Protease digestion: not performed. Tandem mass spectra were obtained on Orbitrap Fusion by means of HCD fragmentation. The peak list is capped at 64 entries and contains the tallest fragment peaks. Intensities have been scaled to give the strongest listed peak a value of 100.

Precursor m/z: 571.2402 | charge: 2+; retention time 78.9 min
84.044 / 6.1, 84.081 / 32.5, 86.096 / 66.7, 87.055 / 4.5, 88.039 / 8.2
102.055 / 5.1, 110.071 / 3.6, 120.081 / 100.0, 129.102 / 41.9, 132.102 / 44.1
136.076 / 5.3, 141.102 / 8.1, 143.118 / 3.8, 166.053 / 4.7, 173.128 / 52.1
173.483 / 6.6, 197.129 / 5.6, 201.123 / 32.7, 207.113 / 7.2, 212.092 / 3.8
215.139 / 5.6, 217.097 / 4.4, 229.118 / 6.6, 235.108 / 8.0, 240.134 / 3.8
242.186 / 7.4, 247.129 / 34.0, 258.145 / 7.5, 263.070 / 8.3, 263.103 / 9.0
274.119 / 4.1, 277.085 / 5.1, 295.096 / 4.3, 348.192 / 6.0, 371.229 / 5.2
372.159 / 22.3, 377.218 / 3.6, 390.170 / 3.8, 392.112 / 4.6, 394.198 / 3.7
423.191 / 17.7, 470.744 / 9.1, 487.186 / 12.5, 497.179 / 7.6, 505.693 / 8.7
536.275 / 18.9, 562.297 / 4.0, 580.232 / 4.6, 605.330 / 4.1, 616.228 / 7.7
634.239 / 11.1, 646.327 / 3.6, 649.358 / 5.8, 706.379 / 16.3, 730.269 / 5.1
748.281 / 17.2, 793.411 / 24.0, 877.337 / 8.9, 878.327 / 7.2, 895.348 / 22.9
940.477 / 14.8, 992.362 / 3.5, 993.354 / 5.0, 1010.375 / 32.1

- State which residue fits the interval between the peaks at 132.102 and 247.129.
  Observed 115.027, residue mass 115.027, matched to aspartate (D).

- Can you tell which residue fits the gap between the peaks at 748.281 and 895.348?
  Gap 147.067: phenylalanine (F), residue mass 147.068.

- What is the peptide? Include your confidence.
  {"ELM[Oxidation]DENFDL": 0.99}

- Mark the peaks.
  - 84.044: immonium E-H2O
- 86.096: immonium L/I
- 87.055: immonium N
- 88.039: immonium D
- 102.055: a1
- 120.081: immonium F
- 132.102: y1
- 215.139: a2
- 229.118: y2-H2O
- 235.108: int. FD-CO
- 247.129: y2
- 263.070: int. M[Oxidation]D
- 263.103: int. FD
- 372.159: b3-H2O
- 390.170: b3
- 392.112: int. M[Oxidation]DE
- 394.198: y3
- 487.186: b4-H2O
- 616.228: b5-H2O
- 634.239: b5
- 730.269: b6-H2O
- 748.281: b6
- 877.337: b7-H2O
- 878.327: b7-NH3
- 895.348: b7
- 992.362: b8-H2O
- 993.354: b8-NH3
- 1010.375: b8
Probable co-eluting peptide: SLFSGILKEM[Oxidation] (2+), giving y1 166.053, b2 201.123, y2 295.096, b3 348.192, y3 423.191, y4 536.275, b6 605.330, y5 649.358, y6 706.379, y7 793.411, y8 940.477